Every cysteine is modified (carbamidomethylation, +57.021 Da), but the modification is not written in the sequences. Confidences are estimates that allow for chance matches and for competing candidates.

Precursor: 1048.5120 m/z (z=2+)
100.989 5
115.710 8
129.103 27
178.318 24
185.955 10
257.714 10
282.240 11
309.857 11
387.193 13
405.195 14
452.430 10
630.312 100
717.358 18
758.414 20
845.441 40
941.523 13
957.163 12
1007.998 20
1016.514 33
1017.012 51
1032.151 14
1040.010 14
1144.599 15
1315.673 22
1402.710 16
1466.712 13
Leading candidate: GLKDM(+15.99)GYGNWISKPQEEK [probable, 90%]
Chemical formula: C92H142N24O30S
Share of listed intensity explained: 73%
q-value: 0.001
Protein: Double-stranded RNA-specific adenosine deaminase (ADAR, P55265)
Protein positions: 1202-1219
Observed mass: 2095.009 Da
Order not shown by the fragments: G1-Y7, G8-N9, W10-I11, P14-Q15, E16-K18
Interpreted peaks:
100.989 5 <?>
115.710 8 <?>
129.103 27 <y1-H2O>
178.318 24 <?>
185.955 10 <?>
257.714 10 <?>
282.240 11 <?>
309.857 11 <?>
387.193 13 <y3-H2O>
405.195 14 <y3>
452.430 10 <?>
630.312 100 <y5>
717.358 18 <b7-CH4SO>
758.414 20 <y6>
845.441 40 <y7>
941.523 13 <?>
957.163 12 <?>
1007.998 20 <?>
1016.514 33 <prec-CH4SO^2+>
1017.012 51 <prec-CH4SO^2+ M+1>
1032.151 14 <?>
1040.010 14 <prec-NH3^2+>
1144.599 15 <y9>
1315.673 22 <y11>
1402.710 16 <b13-CH4SO>
1466.712 13 <b13>

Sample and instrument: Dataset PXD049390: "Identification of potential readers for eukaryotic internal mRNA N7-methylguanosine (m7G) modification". The analysed material came from Homo sapiens. Recorded for this sample: strain: HepG2; material: cell lysate; extract: biotinylated RNA probe streptavidin pull-down; fraction: gel band 03. Digestion was done with trypsin. Instrument for these spectra: Orbitrap Fusion Lumos.